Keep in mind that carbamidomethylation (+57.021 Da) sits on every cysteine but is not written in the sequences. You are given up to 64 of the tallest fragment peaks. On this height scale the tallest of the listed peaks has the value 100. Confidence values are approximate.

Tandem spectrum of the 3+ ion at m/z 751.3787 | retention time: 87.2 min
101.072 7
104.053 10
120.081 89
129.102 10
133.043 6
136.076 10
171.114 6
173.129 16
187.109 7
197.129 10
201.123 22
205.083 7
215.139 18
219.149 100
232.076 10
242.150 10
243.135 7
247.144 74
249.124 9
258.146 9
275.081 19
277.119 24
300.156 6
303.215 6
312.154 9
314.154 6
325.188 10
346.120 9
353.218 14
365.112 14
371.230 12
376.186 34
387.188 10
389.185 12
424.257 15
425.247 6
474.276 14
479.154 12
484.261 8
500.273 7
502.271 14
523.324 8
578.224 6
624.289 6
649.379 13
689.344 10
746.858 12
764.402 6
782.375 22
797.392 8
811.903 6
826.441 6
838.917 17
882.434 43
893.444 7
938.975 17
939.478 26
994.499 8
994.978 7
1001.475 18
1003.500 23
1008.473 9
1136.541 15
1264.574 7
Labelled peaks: 101.072 immonium Q | 120.081 immonium F | 129.102 y1-H2O | 173.129 int(IS-CO) | 201.123 int(IS) | 215.139 int(EI-CO) | 219.149 a2 | 242.150 int(LQ) | 243.135 int(EI) | 247.144 b2 | 249.124 int(FE-CO) | 277.119 int(FE) | 300.156 int(LAD) | 303.215 y2 | 325.188 y5(2+) | 376.186 b3 | 387.188 int(SLAD) | 624.289 y10-NH3(2+) | 649.379 y5 | 689.344 y11(2+) | 746.858 y12(2+) | 764.402 y6 | 782.375 y13(2+) | 838.917 y14(2+) | 882.434 y15(2+) | 893.444 y7 | 938.975 y16(2+) | 939.478 y16(2+) iso1 | 994.499 y17-H2O(2+) | 994.978 y17-NH3(2+) | 1003.500 y17(2+) | 1008.473 y8 | 1136.541 y9 | 1264.574 y10
Interpretation: VFEISLADLQQDEDQAFRK [almost certain, 99%]
Theoretical neutral mass: 2251.1121 Da; Cleavages seen: 14 of 18; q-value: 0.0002; Observed mass: 2251.114 Da; Stretches of unproven order: V1-F2, Q15-F17, R18-K19

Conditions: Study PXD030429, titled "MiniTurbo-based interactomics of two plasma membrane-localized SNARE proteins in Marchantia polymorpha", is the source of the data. Organism: Marchantia polymorpha. Enzyme used for proteolysis: trypsin. Instrument: Q Exactive, HCD.